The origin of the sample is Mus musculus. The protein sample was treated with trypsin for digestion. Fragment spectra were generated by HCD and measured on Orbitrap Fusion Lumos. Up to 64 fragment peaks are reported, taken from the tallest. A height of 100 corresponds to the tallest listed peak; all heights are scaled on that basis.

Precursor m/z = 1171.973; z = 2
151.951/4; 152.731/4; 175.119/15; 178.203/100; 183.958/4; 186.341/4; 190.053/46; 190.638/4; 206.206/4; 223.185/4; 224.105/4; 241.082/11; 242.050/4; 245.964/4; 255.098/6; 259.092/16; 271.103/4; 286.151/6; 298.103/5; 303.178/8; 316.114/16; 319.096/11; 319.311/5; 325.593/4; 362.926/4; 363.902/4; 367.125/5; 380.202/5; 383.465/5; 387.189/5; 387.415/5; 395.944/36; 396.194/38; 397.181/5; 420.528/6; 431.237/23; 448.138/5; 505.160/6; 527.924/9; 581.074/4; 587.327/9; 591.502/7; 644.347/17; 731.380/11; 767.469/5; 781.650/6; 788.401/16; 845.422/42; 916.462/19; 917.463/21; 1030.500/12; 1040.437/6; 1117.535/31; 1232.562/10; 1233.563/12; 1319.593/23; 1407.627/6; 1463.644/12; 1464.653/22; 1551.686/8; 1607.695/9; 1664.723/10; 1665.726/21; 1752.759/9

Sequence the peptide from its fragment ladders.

The 2+ precursor ion, m/z 1171.973, has neutral mass 2341.931 Da.

y ladder, starting at 19.018 for water plus a proton, read from the C-terminus:
y1 175.119: +156.101 = R
y2 303.178: +128.059 = Q
y3 431.237: +128.059 = Q
y 587.327: +156.090 = a gap consistent with R, or G + V
y 644.347: +57.020 = G
y 731.380: +87.033 = S
y 788.401: +57.021 = G
y 845.422: +57.021 = G
y 916.462: +71.040 = A
y 1030.500: +114.038 = N
y 1117.535: +87.035 = S
y 1232.562: +115.027 = D
y 1319.593: +87.031 = S
y 1463.644: +144.051 = a gap consistent with G + S
y 1607.695: +144.051 = a gap consistent with G + S
y 1664.723: +57.028 = G
The whole peptide (MH+) lies 678.22 above the last y ion, matching residues left unassigned

b series, N-terminal end first, starting from the mass of a proton (1.007):
b1 190.053: +189.046 = M(+15.99) with the terminal +42.01
b2 319.096: +129.043 = E
b3 448.138: +129.042 = E
b4 505.160: +57.022 = G

Given the precursor mass, the b ion at 505.160 and the y ion at 1664.723 break bonds that are 174.06 apart: tentatively S + S

From these steps alone: (+42.01)-M(+15.99)EEG(174.06 Da)G(144.051 Da)(144.051 Da)SDSNAGGSG(156.090 Da)QQR.

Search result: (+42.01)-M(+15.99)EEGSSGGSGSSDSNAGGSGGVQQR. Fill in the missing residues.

SS accounts for the 174.06 gap (calc. 174.064).
GS accounts for the 144.051 gap (calc. 144.053).
GS accounts for the 144.051 gap (calc. 144.053).
GV accounts for the 156.090 gap (calc. 156.090).
The whole peptide comes to 2341.931 Da, against 2341.931 measured.

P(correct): 99%
Interpreted peaks: 175.119: y1, 190.053: b1, 241.082: EE-H2O internal, 255.098: b2-CH4SO, 259.092: EE internal, 286.151: y2-NH3, 298.103: EEG-H2O internal, 303.178: y2, 316.114: EEG internal, 319.096: b2, 431.237: y3, 448.138: b3, 505.160: b4, 587.327: y5, 644.347: y6, 731.380: y7, 788.401: y8, 845.422: y9, 916.462: y10, 917.463: y10 13C, 1030.500: y11, 1117.535: y12, 1232.562: y13, 1233.563: y13 13C, 1319.593: y14, 1463.644: y16, 1607.695: y18, 1664.723: y19